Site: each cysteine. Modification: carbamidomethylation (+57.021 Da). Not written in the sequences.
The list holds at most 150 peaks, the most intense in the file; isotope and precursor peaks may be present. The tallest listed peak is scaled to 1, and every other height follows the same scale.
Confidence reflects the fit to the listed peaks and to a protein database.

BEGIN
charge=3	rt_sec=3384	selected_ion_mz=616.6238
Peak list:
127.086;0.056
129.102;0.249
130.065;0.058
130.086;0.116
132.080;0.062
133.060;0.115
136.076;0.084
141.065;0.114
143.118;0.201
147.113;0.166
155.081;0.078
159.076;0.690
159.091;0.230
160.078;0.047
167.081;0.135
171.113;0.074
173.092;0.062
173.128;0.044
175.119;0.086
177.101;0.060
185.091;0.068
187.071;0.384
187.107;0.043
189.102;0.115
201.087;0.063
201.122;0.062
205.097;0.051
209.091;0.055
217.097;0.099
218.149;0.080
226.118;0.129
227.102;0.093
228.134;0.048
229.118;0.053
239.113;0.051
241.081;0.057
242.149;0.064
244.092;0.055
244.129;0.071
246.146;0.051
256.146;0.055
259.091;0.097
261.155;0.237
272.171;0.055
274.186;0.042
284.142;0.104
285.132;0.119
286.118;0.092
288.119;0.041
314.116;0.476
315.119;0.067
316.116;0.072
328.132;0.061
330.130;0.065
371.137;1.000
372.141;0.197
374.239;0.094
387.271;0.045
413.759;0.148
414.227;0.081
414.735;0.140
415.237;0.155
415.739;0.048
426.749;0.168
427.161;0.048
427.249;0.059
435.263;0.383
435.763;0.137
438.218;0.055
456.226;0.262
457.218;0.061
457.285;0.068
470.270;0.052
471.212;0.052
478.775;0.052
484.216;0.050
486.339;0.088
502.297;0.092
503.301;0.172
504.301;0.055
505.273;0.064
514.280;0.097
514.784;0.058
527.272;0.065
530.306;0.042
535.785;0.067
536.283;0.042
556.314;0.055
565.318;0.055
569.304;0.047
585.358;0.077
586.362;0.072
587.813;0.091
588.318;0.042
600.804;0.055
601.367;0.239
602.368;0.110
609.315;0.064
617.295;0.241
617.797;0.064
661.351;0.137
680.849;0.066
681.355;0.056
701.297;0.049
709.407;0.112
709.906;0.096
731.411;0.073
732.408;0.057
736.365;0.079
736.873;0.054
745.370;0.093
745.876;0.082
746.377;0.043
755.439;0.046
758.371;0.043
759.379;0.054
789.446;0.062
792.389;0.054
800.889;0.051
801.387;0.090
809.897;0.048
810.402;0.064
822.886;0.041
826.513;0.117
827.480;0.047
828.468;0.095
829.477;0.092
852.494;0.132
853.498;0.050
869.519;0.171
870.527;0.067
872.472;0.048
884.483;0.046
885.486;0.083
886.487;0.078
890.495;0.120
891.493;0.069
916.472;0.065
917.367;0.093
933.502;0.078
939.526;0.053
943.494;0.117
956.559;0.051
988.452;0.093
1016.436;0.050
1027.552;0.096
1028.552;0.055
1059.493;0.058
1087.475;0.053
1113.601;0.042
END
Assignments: none
Interpretation: unidentified
Measured neutral mass: 1846.850 Da

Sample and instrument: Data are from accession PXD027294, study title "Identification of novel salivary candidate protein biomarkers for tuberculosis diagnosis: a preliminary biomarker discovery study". Material from Homo sapiens was analysed. Salivary proteins methanol/chloroform precipitated, FASP trypsin digestion, C18 desalting; nanoLC C18 (60 min 6-40% acetonitrile gradient) on Q Exactive Orbitrap, top-10 data-dependent acquisition, positive mode. Recorded for this sample: material: saliva. Digest: trypsin. How were the spectra acquired? On Q Exactive, using HCD.